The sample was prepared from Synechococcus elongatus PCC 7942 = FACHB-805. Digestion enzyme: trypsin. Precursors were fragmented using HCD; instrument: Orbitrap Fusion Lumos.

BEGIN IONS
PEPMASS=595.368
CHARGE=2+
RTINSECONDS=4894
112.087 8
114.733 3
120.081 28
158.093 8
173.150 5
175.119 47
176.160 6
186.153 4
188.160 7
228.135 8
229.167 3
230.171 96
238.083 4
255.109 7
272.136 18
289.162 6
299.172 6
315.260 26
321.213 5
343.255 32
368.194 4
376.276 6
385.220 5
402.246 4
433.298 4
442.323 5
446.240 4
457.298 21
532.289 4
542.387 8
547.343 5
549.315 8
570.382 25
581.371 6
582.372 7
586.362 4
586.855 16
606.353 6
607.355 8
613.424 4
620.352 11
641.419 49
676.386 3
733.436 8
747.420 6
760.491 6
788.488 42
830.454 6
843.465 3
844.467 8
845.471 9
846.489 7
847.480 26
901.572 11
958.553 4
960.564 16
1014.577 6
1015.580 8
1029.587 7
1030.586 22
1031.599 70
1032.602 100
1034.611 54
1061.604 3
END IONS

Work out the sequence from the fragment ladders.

The precursor at m/z 595.368, charge 2+, has a neutral mass of 1188.721 Da.

Take water plus a proton (19.018) as the start and read the y series from the C-terminus:
y1 175.119: +156.101 = R
y2 289.162: +114.043 = N
y3 402.246: +113.084 = L/I
y4 549.315: +147.069 = F
y5 620.352: +71.037 = A
y6 733.436: +113.084 = L/I
y7 847.480: +114.044 = N
From the last y ion to the whole peptide (MH+): 342.25 = L/I with the terminal +229.16

b series (read from the N-terminus; start 1.007, a proton):
b1 343.255: +342.248 = L/I with the terminal +229.16
b2 457.298: +114.043 = N
b3 570.382: +113.084 = L/I
b4 641.419: +71.037 = A
b5 788.488: +147.069 = F
b6 901.572: +113.084 = L/I
Mass difference, last b ion to MH+ minus H2O: 270.15 = possibly N + R

Matched to [TMT6plex]-LNLAFLNR, 1188.718 Da calc. Note that the steps do not separate L from I.

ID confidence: 99%
Ion assignments:
Imm-R-NH3	112.087
Imm-F	120.081
y_1-NH3	158.093
y_1	175.119
int NL	228.135
intact tag	230.171
y_2-NH3	272.136
y_2	289.162
int NLA	299.172
a_1	315.260
b_1	343.255
y_3-NH3	385.220
y_3	402.246
int NLAF	446.240
b_2	457.298
y_4-NH3	532.289
a_3	542.387
y_4	549.315
b_3	570.382
precursor-H2O 2+	586.362
precursor-NH3 2+	586.855
a_4	613.424
y_5	620.352
b_4	641.419
y_6	733.436
a_5	760.491
b_5	788.488
y_7-NH3	830.454
y_7	847.480
b_6	901.572